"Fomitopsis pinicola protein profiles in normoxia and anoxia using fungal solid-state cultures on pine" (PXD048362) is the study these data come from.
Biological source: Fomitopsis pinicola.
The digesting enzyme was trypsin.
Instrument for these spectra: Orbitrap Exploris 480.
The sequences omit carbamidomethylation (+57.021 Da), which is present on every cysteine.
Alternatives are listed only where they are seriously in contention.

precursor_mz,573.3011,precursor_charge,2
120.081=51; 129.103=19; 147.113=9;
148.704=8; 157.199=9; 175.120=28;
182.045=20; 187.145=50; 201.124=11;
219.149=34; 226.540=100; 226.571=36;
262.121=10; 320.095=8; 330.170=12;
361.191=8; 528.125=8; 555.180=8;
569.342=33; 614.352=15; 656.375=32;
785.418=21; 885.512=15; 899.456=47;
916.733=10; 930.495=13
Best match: VFNESPISPR - 0.99
Modified residues: none; Monoisotopic mass: 1144.5877 Da; Intensity explained: 45%; Source protein: Coatomer subunit gamma (FOMPIDRAFT_1115899, S8EGN7); Position in protein: 28-37
Peak identities:
120.081 → imm(F)
175.120 → y1+
201.124 → internal IS
219.149 → a2+
262.121 → internal FN
361.191 → b3+
569.342 → y5+
656.375 → y6+
785.418 → y7+
899.456 → y8+